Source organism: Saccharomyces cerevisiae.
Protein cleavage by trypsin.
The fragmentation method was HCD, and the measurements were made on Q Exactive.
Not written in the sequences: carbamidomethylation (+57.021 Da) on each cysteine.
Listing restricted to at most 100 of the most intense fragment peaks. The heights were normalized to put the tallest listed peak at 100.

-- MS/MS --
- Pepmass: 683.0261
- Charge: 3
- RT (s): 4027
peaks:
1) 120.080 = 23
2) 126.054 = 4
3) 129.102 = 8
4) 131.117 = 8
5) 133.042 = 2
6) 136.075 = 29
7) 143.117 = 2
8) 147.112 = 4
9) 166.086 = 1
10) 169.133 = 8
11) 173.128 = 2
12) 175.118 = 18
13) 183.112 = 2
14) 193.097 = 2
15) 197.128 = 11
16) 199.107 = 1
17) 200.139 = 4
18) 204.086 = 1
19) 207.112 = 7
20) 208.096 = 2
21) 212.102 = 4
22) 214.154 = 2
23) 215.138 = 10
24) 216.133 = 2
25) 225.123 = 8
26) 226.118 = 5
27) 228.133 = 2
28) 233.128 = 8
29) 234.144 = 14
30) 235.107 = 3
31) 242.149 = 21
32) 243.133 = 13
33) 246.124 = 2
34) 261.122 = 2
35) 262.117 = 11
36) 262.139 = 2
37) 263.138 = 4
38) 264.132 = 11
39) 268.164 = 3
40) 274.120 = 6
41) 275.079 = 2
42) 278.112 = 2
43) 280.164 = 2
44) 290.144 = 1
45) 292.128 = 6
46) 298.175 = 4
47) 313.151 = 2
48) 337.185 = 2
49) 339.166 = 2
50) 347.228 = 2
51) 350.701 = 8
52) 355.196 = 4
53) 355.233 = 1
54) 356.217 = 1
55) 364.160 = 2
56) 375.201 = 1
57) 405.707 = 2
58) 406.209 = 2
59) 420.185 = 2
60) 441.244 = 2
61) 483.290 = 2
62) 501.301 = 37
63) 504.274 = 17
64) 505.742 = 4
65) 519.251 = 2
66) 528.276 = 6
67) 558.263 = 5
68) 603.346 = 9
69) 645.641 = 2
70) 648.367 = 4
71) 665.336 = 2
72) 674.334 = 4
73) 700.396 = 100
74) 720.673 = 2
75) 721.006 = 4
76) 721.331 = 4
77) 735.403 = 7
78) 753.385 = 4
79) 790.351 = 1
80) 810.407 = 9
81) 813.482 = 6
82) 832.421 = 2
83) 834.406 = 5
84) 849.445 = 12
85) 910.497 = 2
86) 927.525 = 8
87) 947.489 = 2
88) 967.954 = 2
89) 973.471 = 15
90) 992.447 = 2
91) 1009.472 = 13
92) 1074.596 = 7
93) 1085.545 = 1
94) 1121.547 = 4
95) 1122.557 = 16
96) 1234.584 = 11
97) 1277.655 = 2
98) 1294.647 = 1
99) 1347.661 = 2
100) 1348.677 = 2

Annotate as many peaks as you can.
175.118 = y1; 290.144 = y2; 504.274 = y4; 603.346 = y5; 700.396 = y6; 350.701 = y6^2+; 813.482 = y7; 927.525 = y8; 1074.596 = y9; 441.244 = b4; 528.276 = b5; 753.385 = b7; 810.407 = b8; 405.707 = b8^2+; 973.471 = b9; 1234.584 = b11; 1347.661 = b12; 674.334 = b12^2+; 910.497 = y8-NH3; 1277.655 = y11-NH3; 665.336 = b12-H2O^2+; 169.133 = int PV-CO; 197.128 = int PV; 200.139 = int NI-CO; 212.102 = int PN; 215.138 = int TI; 226.118 = int PQ; 228.133 = int NI; 262.117 = int FN; 280.164 = int PVT-H2O; 298.175 = int PVT; 313.151 = int PNT; 375.201 = int FNI; 120.080 = immonium F; 136.075 = immonium Y; 406.209 = b8^2+ isotope

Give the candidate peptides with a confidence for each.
{"KPNTSPQGYFNIPVTIDR": "99%"}

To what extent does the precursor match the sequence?
Computed m/z 683.0251, giving +1.5 ppm error.